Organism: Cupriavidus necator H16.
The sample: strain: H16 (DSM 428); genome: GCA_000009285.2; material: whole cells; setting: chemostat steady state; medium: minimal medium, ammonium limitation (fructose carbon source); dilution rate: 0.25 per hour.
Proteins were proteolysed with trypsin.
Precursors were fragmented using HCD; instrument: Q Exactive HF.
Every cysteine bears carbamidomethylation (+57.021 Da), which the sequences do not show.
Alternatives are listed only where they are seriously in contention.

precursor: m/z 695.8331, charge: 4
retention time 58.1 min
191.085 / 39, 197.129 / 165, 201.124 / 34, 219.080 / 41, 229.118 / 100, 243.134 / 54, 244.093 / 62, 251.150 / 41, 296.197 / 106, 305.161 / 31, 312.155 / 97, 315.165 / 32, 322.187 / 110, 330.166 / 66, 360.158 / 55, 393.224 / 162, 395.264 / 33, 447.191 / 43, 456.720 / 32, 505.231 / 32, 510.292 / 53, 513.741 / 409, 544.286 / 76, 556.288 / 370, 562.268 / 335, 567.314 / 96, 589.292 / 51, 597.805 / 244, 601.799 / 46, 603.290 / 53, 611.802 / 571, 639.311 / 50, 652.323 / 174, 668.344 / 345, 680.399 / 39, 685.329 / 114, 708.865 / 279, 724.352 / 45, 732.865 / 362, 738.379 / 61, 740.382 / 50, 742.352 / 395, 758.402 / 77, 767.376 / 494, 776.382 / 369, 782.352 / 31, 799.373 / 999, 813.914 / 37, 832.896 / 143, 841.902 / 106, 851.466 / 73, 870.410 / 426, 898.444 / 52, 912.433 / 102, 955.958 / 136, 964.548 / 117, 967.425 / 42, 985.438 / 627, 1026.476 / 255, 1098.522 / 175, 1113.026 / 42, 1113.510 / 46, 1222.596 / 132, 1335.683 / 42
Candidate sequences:
1. LHRDAFGDNPVLESMLDAGGEYAFR - 99%
Modifications: none
Monoisotopic mass: 2779.3024 Da
Precursor mass error: +0.3 ppm
Share of listed intensity explained: 83%
Cleavages seen: 18 of 24
Taxon: Cupriavidus necator
Observed mass: 2779.303 Da
Order not fixed by the main ion series: L1-H2, R3-F6, G7-D8, F24-R25
Assigned peaks:
191.085 / 39 (int. SM-CO), 197.129 / 165 (int. PV), 201.124 / 34 (int. LD-CO), 219.080 / 41 (int. SM), 229.118 / 100 (int. LD), 243.134 / 54 (int. LE), 244.093 / 62 (int. DAG), 251.150 / 41 (b2), 296.197 / 106 (unknown), 305.161 / 31 (y2-NH3), 312.155 / 97 (int. LES-H2O), 315.165 / 32 (unknown), 322.187 / 110 (y2), 330.166 / 66 (int. LES), 360.158 / 55 (int. MLD), 393.224 / 162 (y3), 395.264 / 33 (unknown), 447.191 / 43 (int. SMLD), 456.720 / 32 (b8++), 505.231 / 32 (b9-NH3++), 510.292 / 53 (unknown), 513.741 / 409 (b9++), 544.286 / 76 (unknown), 556.288 / 370 (y4), 562.268 / 335 (b10++), 567.314 / 96 (unknown), 589.292 / 51 (unknown), 597.805 / 244 (unknown), 601.799 / 46 (unknown), 603.290 / 53 (b11-NH3++), 611.802 / 571 (b11++), 639.311 / 50 (unknown), 652.323 / 174 (unknown), 668.344 / 345 (b12++), 680.399 / 39 (unknown), 685.329 / 114 (y5), 708.865 / 279 (unknown), 724.352 / 45 (unknown), 732.865 / 362 (b13++), 738.379 / 61 (unknown), 740.382 / 50 (b6), 742.352 / 395 (y6), 758.402 / 77 (unknown), 767.376 / 494 (b14-H2O++), 776.382 / 369 (b14++), 782.352 / 31 (y7-NH3), 799.373 / 999 (y7), 813.914 / 37 (unknown), 832.896 / 143 (b15-H2O++), 841.902 / 106 (b15++), 851.466 / 73 (unknown), 870.410 / 426 (y8), 898.444 / 52 (b16++), 912.433 / 102 (b8), 955.958 / 136 (b17++), 964.548 / 117 (unknown), 967.425 / 42 (y9-H2O), 985.438 / 627 (y9), 1026.476 / 255 (b9), 1098.522 / 175 (y10), 1113.026 / 42 (b21++), 1113.510 / 46 (unknown), 1222.596 / 132 (b11), 1335.683 / 42 (b12)
Probably mixed in: SGLGILLVTEYAR [z=2] - b4 315.17, y5 639.31, y6 738.38, y7 851.47, y8 964.55